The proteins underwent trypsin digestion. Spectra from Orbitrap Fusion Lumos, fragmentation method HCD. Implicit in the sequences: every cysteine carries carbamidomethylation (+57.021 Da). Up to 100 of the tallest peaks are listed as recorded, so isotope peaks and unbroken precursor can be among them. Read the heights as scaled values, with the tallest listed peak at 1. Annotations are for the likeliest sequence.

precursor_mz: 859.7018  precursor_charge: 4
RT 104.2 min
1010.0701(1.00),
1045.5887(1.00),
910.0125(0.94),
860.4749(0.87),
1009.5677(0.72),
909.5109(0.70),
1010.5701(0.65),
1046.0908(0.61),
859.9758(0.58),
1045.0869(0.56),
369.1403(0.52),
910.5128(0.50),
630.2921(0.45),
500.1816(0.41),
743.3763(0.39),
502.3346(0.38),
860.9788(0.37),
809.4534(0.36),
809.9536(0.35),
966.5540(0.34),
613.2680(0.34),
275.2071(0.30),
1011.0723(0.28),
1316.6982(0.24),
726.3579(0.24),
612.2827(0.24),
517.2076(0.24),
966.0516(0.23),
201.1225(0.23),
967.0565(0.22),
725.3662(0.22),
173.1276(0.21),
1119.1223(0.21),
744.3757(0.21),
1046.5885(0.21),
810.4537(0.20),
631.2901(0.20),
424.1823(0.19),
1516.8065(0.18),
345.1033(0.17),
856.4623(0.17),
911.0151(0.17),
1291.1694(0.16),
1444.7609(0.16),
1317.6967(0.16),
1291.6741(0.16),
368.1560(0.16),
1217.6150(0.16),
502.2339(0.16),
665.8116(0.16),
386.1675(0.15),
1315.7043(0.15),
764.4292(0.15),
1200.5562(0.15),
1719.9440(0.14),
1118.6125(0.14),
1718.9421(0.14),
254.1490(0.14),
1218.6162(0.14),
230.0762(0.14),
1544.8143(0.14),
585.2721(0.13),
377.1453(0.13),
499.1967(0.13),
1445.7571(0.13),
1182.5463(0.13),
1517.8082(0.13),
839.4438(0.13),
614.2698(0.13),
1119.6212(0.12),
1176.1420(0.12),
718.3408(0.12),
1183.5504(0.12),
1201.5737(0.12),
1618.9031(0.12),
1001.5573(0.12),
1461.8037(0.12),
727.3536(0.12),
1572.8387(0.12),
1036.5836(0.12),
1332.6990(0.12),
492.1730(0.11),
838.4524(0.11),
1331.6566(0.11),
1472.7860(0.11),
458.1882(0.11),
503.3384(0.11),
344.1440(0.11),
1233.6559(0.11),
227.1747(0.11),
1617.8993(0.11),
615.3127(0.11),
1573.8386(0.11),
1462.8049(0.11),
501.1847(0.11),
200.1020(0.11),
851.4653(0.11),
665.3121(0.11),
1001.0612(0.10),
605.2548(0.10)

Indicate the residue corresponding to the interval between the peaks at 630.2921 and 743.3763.
The gap amounts to 113.0842; the matching residue is leucine or isoleucine (L/I) at residue mass 113.0841.

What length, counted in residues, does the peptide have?
31 residues long.

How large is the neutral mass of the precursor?
Neutral mass: 3434.778 Da; formula: (m/z − 1.00728) × 4.

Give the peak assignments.
275.2071 y(2)
502.3346 y(4)
764.4292 y(6)
1461.8037 y(12)
1617.8993 y(14)
809.4534 y(14)^2
1718.9421 y(15)
909.5109 y(16)^2
966.0516 y(17)^2
1009.5677 y(18)^2
1045.0869 y(19)^2
1118.6125 y(20)^2
200.1020 b(2)
386.1675 b(4)
517.2076 b(5)
630.2921 b(6)
743.3763 b(7)
856.4623 b(8)
1200.5562 b(11)
851.4653 y(15)-17^2
1001.0612 y(18)-17^2
1516.8065 y(27)-18^2
368.1560 b(4)-18
369.1403 b(4)-17
499.1967 b(5)-18
500.1816 b(5)-17
612.2827 b(6)-18
613.2680 b(6)-17
725.3662 b(7)-18
838.4524 b(8)-18
1182.5463 b(11)-18
173.1276 int. SI-28
201.1225 int. SI
227.1747 int. IL
230.0762 int. DN
344.1440 int. LDD
345.1033 int. DDN
377.1453 int. DNF
458.1882 int. LDDN
492.1730 int. DDNF
501.1847 b(5)-17 iso1
503.3384 y(4) iso1
614.2698 b(6)-17 iso1
631.2901 b(6) iso1
744.3757 b(7) iso1
809.9536 y(14)^2 iso1
810.4537 y(14)^2 iso2
910.0125 y(16)^2 iso1
910.5128 y(16)^2 iso2
911.0151 y(16)^2 iso3
966.5540 y(17)^2 iso1
967.0565 y(17)^2 iso2
1001.5573 y(18)-17^2 iso1
1010.0701 y(18)^2 iso1
1010.5701 y(18)^2 iso2
1011.0723 y(18)^2 iso3
1045.5887 y(19)^2 iso1
1046.0908 y(19)^2 iso2
1046.5885 y(19)^2 iso3
1119.1223 y(20)^2 iso1
1119.6212 y(20)^2 iso2
1183.5504 b(11)-18 iso1
1462.8049 y(12) iso1
1618.9031 y(14) iso1
1719.9440 y(15) iso1

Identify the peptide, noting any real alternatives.
#1 QAADMILLDDNFASIVTGVEEGRLIFDNLKK: 0.99

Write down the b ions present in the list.
b2, b4, b5, b6, b7, b8 and b11.

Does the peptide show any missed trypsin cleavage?
Yes: after R23 and K30 (2 in all).

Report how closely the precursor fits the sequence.
Calculation gives m/z 859.7012, hence an error of +0.7 ppm.

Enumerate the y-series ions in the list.
y2, y4, y6, y12, y14, y15, y16, y17, y18, y19 and y20.